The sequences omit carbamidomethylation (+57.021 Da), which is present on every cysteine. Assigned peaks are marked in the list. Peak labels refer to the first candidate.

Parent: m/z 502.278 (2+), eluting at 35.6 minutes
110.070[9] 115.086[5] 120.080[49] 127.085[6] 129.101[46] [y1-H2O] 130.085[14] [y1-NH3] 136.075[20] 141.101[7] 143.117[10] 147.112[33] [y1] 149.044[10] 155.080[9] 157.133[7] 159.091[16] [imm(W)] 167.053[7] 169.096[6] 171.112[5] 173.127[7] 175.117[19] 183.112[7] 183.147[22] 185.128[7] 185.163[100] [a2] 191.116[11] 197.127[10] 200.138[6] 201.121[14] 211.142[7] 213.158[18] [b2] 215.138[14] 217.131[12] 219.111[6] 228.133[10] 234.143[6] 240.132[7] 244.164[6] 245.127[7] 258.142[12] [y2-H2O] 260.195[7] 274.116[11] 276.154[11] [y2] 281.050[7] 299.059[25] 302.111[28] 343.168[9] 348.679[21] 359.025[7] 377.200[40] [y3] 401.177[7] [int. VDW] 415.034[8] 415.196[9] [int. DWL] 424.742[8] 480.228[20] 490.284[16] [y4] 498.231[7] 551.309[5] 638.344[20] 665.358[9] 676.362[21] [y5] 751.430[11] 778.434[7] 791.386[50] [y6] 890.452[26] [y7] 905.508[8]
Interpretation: IVDWLTEK 99%
Elemental formula: C47H74N10O14
Intensity explained: 43%
Backbone bonds with an ion: 7 of 7
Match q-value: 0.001
Residues the ladder does not order: none

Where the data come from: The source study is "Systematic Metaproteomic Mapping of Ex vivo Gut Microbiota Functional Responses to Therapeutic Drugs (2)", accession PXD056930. Proteolysis was carried out with trypsin. Run on Orbitrap Exploris 480, fragmented with HCD.